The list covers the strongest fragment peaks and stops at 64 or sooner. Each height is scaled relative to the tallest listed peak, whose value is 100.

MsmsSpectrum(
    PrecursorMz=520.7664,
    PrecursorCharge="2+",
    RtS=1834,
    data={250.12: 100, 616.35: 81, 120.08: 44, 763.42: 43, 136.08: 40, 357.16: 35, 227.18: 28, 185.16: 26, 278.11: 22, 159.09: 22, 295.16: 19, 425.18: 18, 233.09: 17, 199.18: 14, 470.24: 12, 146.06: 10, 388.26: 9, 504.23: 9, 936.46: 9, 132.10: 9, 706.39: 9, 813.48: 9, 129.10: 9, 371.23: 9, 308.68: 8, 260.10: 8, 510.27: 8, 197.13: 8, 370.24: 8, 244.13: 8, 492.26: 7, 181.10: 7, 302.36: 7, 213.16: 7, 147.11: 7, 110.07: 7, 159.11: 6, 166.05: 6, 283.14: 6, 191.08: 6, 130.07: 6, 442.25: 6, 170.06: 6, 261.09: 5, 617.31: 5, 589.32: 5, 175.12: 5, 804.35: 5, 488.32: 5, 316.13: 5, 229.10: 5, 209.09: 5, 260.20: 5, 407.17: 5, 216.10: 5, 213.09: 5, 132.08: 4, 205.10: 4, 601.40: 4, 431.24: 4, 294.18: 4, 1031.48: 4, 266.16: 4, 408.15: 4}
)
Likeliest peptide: NYFPMQIK
Est. probability: 95%
Mods: none | Calculated monoisotopic mass: 1039.5161 Da | Intensity explained: 58% | Bonds covered: 5 of 7 | Protein match: Enhanced entry protein EnhA (C3928_04245, A0A0C9NYS4) | Organism: Legionella pneumophila | Residues the ladder does not order: N1-Y2, P4-M5
Fragment assignments:
120.08 Imm-F
129.10 y1-H2O
136.08 Imm-Y
147.11 y1
229.10 PM internal
250.12 a2
260.10 b2-H2O
260.20 y2
261.09 b2-NH3
278.11 b2
308.68 y5^2+
357.16 PMQ internal
370.24 y3-H2O
371.23 y3-NH3
388.26 y3
407.17 b3-H2O
408.15 b3-NH3
425.18 b3
470.24 PMQI internal
504.23 b4-H2O
616.35 y5
763.42 y6

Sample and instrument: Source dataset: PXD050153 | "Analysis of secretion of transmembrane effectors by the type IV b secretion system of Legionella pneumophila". Taxonomy: Legionella pneumophila. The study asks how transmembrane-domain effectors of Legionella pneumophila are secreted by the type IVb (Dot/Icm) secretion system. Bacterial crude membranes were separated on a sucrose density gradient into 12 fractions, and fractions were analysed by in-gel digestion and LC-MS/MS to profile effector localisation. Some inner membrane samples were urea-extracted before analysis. Digestion of the proteins employed trypsin. Instrument: Q Exactive (fragmentation by HCD).